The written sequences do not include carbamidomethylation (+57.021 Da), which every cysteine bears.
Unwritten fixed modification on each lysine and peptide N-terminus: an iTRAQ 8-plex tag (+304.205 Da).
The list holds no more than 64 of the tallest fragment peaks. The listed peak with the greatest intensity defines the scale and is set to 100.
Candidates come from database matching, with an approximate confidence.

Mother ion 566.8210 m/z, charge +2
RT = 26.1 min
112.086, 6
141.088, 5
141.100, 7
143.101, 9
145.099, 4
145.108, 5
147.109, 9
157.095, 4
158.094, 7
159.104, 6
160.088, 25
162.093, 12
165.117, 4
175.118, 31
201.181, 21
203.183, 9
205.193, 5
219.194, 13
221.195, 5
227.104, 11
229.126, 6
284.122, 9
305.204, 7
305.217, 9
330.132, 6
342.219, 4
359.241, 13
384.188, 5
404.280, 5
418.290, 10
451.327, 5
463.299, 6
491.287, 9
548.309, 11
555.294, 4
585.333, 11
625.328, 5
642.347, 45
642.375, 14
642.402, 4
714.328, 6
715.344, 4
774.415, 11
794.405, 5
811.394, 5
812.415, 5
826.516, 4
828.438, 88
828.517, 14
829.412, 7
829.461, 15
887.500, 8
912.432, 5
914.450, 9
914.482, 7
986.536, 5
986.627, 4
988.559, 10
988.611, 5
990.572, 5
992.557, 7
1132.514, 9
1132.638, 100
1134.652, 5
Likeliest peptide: WGPELAR, 0.95
PTMs: only the fixed ones
Error: -6.1 ppm
Bond coverage: 5 of 6
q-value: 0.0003
Measured neutral mass: 1131.627 Da
What each peak is: {"immonium R-NH3": 112.086, "y1-NH3": 158.094, "y1": 175.118, "y2-NH3": 229.126, "internal-GPE": 284.122, "y3-NH3": 342.219, "y3": 359.241, "a1": 463.299, "b1": 491.287, "b2": 548.309, "y5": 585.333, "y6-NH3": 625.328, "y6": 642.347, "b4": 774.415, "b5": 887.500, "p": 1132.638}

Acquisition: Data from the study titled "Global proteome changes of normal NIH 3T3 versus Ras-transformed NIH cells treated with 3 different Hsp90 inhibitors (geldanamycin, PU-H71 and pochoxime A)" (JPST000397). Sample: Mus musculus. Sample details: material: cultured fibroblast cells; time: 24 h treatment; medium: DMEM with 10% fetal bovine serum; mixed in run: normal NIH-3T3 and Ras-transformed NIH-3T3 cells treated with vehicle (DMSO), geldanamycin, PU-H71 or pochoxime A. Cleaved with trypsin. Mass spectrometer: TripleTOF 5600.